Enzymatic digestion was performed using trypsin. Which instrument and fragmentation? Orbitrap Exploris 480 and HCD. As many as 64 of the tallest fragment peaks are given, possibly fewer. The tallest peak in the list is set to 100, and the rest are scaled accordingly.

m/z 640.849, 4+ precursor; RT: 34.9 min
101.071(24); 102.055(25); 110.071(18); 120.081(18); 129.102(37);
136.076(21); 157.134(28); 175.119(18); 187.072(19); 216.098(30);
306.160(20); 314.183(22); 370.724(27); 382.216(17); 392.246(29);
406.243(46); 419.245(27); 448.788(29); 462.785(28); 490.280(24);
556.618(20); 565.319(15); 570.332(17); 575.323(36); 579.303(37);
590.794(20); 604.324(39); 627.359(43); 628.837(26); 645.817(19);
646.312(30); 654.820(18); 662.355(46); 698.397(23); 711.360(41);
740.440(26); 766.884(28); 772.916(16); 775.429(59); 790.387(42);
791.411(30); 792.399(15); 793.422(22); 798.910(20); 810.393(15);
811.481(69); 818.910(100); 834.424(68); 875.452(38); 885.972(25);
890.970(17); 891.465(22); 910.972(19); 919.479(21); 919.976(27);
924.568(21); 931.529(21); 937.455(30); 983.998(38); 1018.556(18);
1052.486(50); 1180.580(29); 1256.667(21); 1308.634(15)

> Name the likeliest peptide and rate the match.
KRNLDLALSQIQKDFGENAIMR, 99%

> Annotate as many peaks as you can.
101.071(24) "immonium Q"; 102.055(25) "immonium E"; 110.071(18) "none"; 120.081(18) "immonium F"; 129.102(37) "none";
136.076(21) "none"; 157.134(28) "none"; 175.119(18) "y1"; 187.072(19) "int GE"; 216.098(30) "int SQ";
306.160(20) "y2"; 314.183(22) "b5(2+)"; 370.724(27) "b6(2+)"; 382.216(17) "b3-17"; 392.246(29) "none";
406.243(46) "b7(2+)"; 419.245(27) "y3"; 448.788(29) "none"; 462.785(28) "b8(2+)"; 490.280(24) "y4";
556.618(20) "none"; 565.319(15) "none"; 570.332(17) "b10(2+)"; 575.323(36) "none"; 579.303(37) "none";
590.794(20) "y10(2+)"; 604.324(39) "y5"; 627.359(43) "b5"; 628.837(26) "none"; 645.817(19) "y11-18(2+)";
646.312(30) "y11-17(2+)"; 654.820(18) "y11(2+)"; 662.355(46) "none"; 698.397(23) "none"; 711.360(41) "y12(2+)";
740.440(26) "b6"; 766.884(28) "y13-17(2+)"; 772.916(16) "none"; 775.429(59) "none"; 790.387(42) "y7";
791.411(30) "none"; 792.399(15) "none"; 793.422(22) "none"; 798.910(20) "none"; 810.393(15) "y14-17(2+)";
811.481(69) "b7"; 818.910(100) "y14(2+)"; 834.424(68) "none"; 875.452(38) "y15(2+)"; 885.972(25) "none";
890.970(17) "none"; 891.465(22) "none"; 910.972(19) "y16(2+)"; 919.479(21) "none"; 919.976(27) "none";
924.568(21) "b8"; 931.529(21) "none"; 937.455(30) "y8"; 983.998(38) "none"; 1018.556(18) "none";
1052.486(50) "y9"; 1180.580(29) "y10"; 1256.667(21) "none"; 1308.634(15) "y11"
Another precursor seems to contribute: GAPPRAHYAVHVPGGEAIGELTSGVLSPSLMK, 5+, precursor 640.54. Ions: y5 575.323, y6 662.355, y9 931.529, y10 1018.556, b12 1256.667